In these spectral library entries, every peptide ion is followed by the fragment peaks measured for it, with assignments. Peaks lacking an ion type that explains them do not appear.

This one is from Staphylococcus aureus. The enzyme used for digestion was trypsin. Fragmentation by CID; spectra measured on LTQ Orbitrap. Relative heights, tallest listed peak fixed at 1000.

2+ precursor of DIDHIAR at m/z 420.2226
175.120=118 [y1]
201.124=512 [a2]
229.119=109 [b2]
246.156=165 [y2]
248.654=259 [y4^2]
297.162=113 [y5-H2O^2]
306.167=642 [y5^2]
359.242=300 [y3]
362.710=279 [y6^2]
411.221=385 [p-H2O^2]
411.711=292 [p-NH3^2]
453.211=98 [a4]
481.205=111 [b4]
496.300=298 [y4]
594.288=112 [b5]
611.328=1000 [y5]
Match probability: 0.99